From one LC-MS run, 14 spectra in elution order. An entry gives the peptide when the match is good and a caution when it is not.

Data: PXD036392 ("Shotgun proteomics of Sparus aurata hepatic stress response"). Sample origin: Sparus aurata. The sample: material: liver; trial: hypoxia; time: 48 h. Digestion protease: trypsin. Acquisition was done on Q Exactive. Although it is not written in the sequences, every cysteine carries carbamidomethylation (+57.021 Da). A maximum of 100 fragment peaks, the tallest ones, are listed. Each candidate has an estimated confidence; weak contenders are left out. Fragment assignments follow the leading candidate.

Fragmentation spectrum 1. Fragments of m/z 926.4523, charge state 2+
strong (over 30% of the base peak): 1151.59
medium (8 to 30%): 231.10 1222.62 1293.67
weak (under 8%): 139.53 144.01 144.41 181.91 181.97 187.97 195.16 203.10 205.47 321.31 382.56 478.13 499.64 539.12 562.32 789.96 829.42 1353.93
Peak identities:
- y7, 829.42
- y11, 1151.59
- y12 +A, 1222.62
- y13 +A, 1293.67
- b2 +TE, 231.10
- a2, 203.10
Shortlist:
1. TEEAGAAAPGPAPGRGEWK: 0.90
Backbone bonds with an ion: 5 of 18
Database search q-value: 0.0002
From protein: OCIA domain containing 2 (OCIAD2, A0A671YB54)
Observed mass: 1850.890 Da

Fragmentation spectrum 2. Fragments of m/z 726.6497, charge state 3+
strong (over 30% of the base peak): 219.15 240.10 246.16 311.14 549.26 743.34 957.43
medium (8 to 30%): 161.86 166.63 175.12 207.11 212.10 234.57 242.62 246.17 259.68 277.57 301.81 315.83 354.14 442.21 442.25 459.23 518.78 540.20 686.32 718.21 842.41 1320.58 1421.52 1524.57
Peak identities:
- y1 +R, 175.12
- y2 +A, 246.16
- y5 +STD, 549.26
- y6 +H, 686.32
- y7 +G, 743.34
- y8 +V, 842.41
- y9 +D, 957.43
- y12 +SFE, 1320.58
- b2-H2O, 240.10
- b3-H2O, 311.14
- b6-NH3, 540.20
Shortlist:
1. EQAGGNATESFEDVGHSTDAR: 0.90
Backbone bonds with an ion: 8 of 20
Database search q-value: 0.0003
From protein: Cytochrome b5 (CYB5A, A0A671WSG7)
Observed mass: 2176.927 Da

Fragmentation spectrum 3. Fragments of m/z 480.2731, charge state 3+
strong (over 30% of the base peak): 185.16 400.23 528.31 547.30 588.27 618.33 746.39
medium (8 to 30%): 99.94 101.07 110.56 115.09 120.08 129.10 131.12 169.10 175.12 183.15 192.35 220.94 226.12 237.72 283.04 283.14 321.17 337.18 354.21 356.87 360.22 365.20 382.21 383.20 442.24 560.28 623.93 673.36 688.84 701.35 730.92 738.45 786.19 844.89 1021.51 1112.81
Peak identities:
- y4, 360.22
- y6 +PA, 528.31
- y8 +PI, 738.45
- b5, 588.27
- b6 +I, 701.35
- y1-H2O, 129.10
- a5, 560.28
- a6, 673.36
- internal-PAG, 226.12
- internal-PAGG, 283.14
- internal-PAGGV, 382.21
- imm(Q), 101.07
Shortlist:
1. SQRDTIPIPAGGVK: 0.90
Backbone bonds with an ion: 4 of 13
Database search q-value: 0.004
From protein: phosphoenolpyruvate carboxykinase (GTP) (LOC115570473, A0A671VR66)
Observed mass: 1437.797 Da

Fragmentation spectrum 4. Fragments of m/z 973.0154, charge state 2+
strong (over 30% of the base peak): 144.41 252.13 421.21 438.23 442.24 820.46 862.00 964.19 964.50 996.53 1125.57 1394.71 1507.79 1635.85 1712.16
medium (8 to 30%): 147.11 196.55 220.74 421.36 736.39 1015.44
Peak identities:
- y1 +K, 147.11
- y3 +QY, 438.23
- y7, 820.46
- b9, 996.53
- b10 +E, 1125.57
- b13 +PAT, 1394.71
- b14 +L, 1507.79
- b15 +Q, 1635.85
- y3-NH3, 421.21
- precursor-NH3 2+, 964.50
Shortlist:
1. VNGRPLEMVEPATLQYK: 0.90
Backbone bonds with an ion: 6 of 16
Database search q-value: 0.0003
From protein: Small ribosomal subunit protein uS9 (RPS16, A0A671XB65)
Observed mass: 1944.016 Da

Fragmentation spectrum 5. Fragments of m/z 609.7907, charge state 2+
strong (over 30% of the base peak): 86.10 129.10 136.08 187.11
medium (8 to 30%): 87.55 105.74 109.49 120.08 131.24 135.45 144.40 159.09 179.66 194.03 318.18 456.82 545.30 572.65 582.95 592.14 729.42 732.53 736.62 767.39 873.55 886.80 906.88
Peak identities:
- y3 +GNK, 318.18
- y5 +LN, 545.30
- y1-H2O, 129.10
- imm(L/I), 86.10
- imm(W), 159.09
Shortlist:
1. DGSDWILNGNK: 0.60
2. other: 0.40
Observed mass: 1217.567 Da

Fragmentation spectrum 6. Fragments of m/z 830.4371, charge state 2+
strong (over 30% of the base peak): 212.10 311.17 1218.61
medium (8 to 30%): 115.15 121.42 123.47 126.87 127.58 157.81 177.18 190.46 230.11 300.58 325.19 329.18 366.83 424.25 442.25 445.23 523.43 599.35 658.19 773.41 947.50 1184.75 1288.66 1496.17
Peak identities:
- y6, 599.35
- y12, 1218.61
- b3 +GAT, 230.11
- b4 +V, 329.18
- b10, 947.50
- b3-H2O, 212.10
- b4-H2O, 311.17
- b5-H2O, 424.25
Shortlist:
1. GATVLPSSFSNPALGNK: 0.90
Backbone bonds with an ion: 5 of 16
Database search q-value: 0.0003
From protein: Oxysterol-binding protein (OSBP, A0A671YCF2)
Observed mass: 1658.860 Da

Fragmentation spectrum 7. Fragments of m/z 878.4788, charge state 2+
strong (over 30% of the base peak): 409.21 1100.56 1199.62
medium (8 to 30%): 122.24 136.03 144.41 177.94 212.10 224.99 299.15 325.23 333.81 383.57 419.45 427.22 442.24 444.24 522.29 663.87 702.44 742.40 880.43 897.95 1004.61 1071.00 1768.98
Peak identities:
- y8, 742.40
- y12, 1100.56
- y13 +V, 1199.62
- b4, 444.24
- b2-H2O, 212.10
- b4-NH3, 427.22
Shortlist:
1. QTLTLVGTEAGPLEAAGK: 0.60
2. other: 0.40
Observed mass: 1754.943 Da

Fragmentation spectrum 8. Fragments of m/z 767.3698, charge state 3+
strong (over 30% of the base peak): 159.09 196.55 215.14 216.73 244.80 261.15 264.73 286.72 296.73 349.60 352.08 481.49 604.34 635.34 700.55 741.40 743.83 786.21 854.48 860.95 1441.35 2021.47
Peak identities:
- y5, 604.34
- y6 +H, 741.40
- y7 +I, 854.48
- y11 2+, 635.34
- a2, 215.14
- imm(W), 159.09
Shortlist:
1. ELKDEDWDMGNIIHTLTNR: 0.60
2. other: 0.40
Observed mass: 2299.088 Da

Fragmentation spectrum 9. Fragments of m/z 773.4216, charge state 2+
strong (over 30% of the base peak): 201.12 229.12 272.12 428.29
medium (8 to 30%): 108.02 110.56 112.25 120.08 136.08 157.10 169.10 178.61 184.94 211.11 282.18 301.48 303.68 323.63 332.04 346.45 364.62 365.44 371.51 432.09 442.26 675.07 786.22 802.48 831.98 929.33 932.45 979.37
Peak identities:
- y4, 428.29
- y7 +FNI, 802.48
- b2 +EV, 229.12
- b2-H2O, 211.11
- a2, 201.12
- internal-VGD, 272.12
- internal-IPA, 282.18
- imm(F), 120.08
Shortlist:
1. EVVGDLMFNIPAIK: 0.60
2. other: 0.40
Observed mass: 1544.829 Da

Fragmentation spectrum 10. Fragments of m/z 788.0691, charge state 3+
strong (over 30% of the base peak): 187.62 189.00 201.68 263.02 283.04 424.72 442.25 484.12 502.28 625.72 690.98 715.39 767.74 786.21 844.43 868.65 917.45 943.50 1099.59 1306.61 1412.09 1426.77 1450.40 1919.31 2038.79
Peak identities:
- y4, 502.28
- y6 +VN, 715.39
- y7 +E, 844.43
- y8 +V, 943.50
- b8, 917.45
- b11 +PYE, 1306.61
Shortlist:
1. AFLDYHGLPYEIVEVNPVMR: 0.90
Backbone bonds with an ion: 6 of 19
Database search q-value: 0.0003
From protein: Prostaglandin E synthase 2 (PTGES2, A0A671X7G7)
Observed mass: 2361.185 Da

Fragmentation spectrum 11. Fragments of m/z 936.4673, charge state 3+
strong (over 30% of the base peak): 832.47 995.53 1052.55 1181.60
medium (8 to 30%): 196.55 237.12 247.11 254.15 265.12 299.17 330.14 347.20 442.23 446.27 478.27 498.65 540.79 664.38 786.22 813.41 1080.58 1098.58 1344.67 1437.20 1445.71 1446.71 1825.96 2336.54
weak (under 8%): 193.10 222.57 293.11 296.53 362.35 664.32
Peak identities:
- y3 +ATR, 347.20
- y4 +V, 446.27
- y6 +FA, 664.38
- y8 +PA, 832.47
- y9 +Y, 995.53
- y10 +G, 1052.55
- y11 +E, 1181.60
- y12 +Y, 1344.67
- y13 +T, 1445.71
- b3 +QAV, 299.17
- b8, 813.41
- b11 +LTA, 1098.58
- y12-NH3 2+, 664.32
- b11-H2O, 1080.58
- b14-NH3, 1446.71
- internal-YT-CO, 237.12
- internal-YT-H2O, 247.11
- internal-YT, 265.12
- internal-YE, 293.11
Shortlist:
1. QAVTLGQDLTAYTTYEGYPAFAVATR: 0.90
Backbone bonds with an ion: 12 of 25
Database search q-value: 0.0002
From protein: APOBEC1 complementation factor (A1CF, A0A671WUU6)
Observed mass: 2806.380 Da

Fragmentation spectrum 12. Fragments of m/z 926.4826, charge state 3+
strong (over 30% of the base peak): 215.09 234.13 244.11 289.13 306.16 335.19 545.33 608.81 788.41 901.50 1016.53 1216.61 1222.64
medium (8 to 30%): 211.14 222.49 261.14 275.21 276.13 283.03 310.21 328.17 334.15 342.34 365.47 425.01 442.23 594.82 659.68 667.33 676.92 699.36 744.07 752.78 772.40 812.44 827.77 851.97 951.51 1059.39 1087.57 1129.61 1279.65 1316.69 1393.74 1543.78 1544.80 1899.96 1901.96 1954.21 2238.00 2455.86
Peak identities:
- y3 +TSK, 335.19
- y5 +PI, 545.33
- y8 +GGE, 788.41
- y9 +L, 901.50
- y10 +D, 1016.53
- y11 +I, 1129.61
- y23 2+, 1222.64
- b2 +WF, 334.15
- a2, 306.16
Shortlist:
1. WFPGGSRPFIFQEVIDLGGEPITSK: 0.90
Backbone bonds with an ion: 7 of 24
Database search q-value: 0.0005
Observed mass: 2776.426 Da

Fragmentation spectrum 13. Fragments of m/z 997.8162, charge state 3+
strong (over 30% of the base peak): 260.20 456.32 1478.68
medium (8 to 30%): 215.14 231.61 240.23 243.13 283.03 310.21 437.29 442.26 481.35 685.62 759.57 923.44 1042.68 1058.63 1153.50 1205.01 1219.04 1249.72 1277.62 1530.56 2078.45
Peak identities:
- y2 +LK, 260.20
- y4 +PV, 456.32
- y11, 1277.62
- b2 +EL, 243.13
- b12, 1478.68
- b19 2+, 1153.50
- b20 2+ +M, 1219.04
- a2, 215.14
- internal-PVL, 310.21
Shortlist:
1. ELFESDLDRIMEHVEMAMEMVPVLK: 0.90
Backbone bonds with an ion: 7 of 24
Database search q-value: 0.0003
From protein: Dimethylglycine dehydrogenase, mitochondrial (DMGDH, A0A671VKX2)
Observed mass: 2990.427 Da

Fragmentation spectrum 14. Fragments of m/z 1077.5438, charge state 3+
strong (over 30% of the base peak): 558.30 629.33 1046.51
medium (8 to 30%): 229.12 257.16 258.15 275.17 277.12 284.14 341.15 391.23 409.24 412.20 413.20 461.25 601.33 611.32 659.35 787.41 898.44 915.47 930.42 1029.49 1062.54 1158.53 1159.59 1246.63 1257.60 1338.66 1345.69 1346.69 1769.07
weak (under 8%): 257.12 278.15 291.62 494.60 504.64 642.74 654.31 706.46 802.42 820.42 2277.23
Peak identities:
- y2 +QK, 275.17
- y3 +W, 461.25
- y4 +P, 558.30
- y5 +T, 659.35
- y6 +Q, 787.41
- y7 +Q, 915.47
- y8 +M, 1046.51
- y9 +L, 1159.59
- y10 +S, 1246.63
- y11 +V, 1345.69
- b6, 629.33
- y2-H2O, 257.16
- y2-NH3, 258.15
- b6-H2O, 611.32
- a6, 601.33
- internal-EV, 229.12
- internal-QQ, 257.12
- internal-EF, 277.12
- internal-PW, 284.14
- internal-PGDA, 341.15
- internal-PPTI, 409.24
- internal-PWQ, 412.20
- y11 M+1, 1346.69
Shortlist:
1. GYPPTIPGDAALEFEVEVVSLMQQTPWQK: 0.90
Backbone bonds with an ion: 11 of 28
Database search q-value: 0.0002
From protein: peptidylprolyl isomerase (fkbp11, A0A671X563)
Observed mass: 3229.610 Da